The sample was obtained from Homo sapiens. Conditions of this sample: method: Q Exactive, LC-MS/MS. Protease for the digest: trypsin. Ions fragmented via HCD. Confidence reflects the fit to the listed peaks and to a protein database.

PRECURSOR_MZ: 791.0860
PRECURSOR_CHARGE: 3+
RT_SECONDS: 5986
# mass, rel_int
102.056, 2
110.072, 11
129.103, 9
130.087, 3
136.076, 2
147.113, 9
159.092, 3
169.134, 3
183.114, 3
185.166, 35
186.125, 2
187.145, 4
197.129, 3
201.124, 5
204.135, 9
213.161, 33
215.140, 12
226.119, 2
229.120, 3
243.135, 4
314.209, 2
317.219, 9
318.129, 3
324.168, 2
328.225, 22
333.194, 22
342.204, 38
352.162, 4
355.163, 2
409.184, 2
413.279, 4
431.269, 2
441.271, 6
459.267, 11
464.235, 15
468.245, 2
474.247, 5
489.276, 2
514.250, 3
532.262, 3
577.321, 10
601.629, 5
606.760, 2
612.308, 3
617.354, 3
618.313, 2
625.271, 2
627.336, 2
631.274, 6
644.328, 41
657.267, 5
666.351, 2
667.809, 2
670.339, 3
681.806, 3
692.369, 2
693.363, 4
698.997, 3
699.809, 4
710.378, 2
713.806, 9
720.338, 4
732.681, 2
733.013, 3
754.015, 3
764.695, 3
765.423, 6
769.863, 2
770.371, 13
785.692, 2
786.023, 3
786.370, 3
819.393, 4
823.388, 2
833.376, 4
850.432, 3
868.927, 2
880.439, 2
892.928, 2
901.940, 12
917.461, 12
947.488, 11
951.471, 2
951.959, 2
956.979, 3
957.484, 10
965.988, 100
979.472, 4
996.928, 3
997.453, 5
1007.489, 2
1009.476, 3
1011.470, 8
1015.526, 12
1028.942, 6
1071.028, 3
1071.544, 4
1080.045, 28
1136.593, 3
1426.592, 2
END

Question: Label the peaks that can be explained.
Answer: 147.113 (y1+ +K) | 489.276 (y4+ +EGR) | 618.313 (y5+ +E) | 769.863 (y12++) | 819.393 (y13++ +V) | 868.927 (y14++ +V) | 917.461 (y15++ +P) | 965.988 (y16++ +P) | 1015.526 (y17++ +V) | 1080.045 (y18++ +E) | 1136.593 (y19++ +L) | 213.161 (b2+ +VL) | 342.204 (b3+ +E) | 441.271 (b4+ +V) | 129.103 (y1-H2O+) | 130.087 (y1-NH3+) | 956.979 (y16-H2O++) | 957.484 (y16-NH3++) | 1071.028 (y18-H2O++) | 1071.544 (y18-NH3++) | 185.166 (a2+) | 314.209 (a3+) | 413.279 (a4+) | 169.134 (int. VP-CO) | 197.129 (int. VP) | 201.124 (int. EV-CO) | 215.140 (int. LE-CO) | 229.120 (int. EV) | 243.135 (int. LE) | 102.056 (imm(E)) | 136.076 (imm(Y))

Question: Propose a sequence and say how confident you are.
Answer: VLEVPPVVYSRQEQEEEGRK
Assignment confidence: 99%